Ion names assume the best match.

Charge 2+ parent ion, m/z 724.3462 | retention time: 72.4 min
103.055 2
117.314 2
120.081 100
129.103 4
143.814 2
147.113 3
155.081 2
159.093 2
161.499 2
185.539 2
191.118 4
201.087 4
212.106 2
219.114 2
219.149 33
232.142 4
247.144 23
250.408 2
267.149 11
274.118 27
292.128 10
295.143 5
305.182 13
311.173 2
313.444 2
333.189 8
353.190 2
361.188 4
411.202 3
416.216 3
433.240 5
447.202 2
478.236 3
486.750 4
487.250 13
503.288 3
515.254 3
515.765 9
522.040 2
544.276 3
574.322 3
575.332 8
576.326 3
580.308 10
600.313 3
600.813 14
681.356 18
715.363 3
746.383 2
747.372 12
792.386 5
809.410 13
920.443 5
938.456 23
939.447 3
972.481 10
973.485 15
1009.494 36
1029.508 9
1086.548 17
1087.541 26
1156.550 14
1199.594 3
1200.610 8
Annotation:
- 147.113: y1 +K
- 305.182: y3 +GT
- 433.240: y4 +Q
- 580.308: y5 +F
- 681.356: y6 +T
- 809.410: y7 +Q
- 938.456: y8 +E
- 1009.494: y9 +A
- 292.128: b3 +GSF
- 129.103: y1-H2O
- 416.216: y4-NH3
- 792.386: y7-NH3
- 920.443: y8-H2O
- 274.118: b3-H2O
- 191.118: internal-FA-CO
- 201.087: internal-AE
- 219.114: internal-FA
- 267.149: internal-FF-CO
- 295.143: internal-FF
- 120.081: Imm-F
Possible peptides:
1) GSFFAEQTFQGTK: secure, 99%
Modifications: none
Calculated monoisotopic mass: 1446.6779 Da
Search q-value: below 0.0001
Residues whose order the peaks leave open: G1-F3, G11-T12

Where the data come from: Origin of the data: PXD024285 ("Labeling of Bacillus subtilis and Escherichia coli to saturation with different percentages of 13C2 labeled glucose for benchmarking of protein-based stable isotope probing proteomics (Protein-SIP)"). Organisms in this study: Escherichia coli and Bacillus subtilis subsp. subtilis 6051-HGW. Experimental condition: strain: ATCC 6051; material: cells; medium: Bacillus minimal medium with glucose; treatment: glucose-2-13C labeling; dose: 0% 13C2 glucose (natural abundance). The digestion used trypsin. Acquisition details: instrument Q Exactive Plus, fragmentation HCD.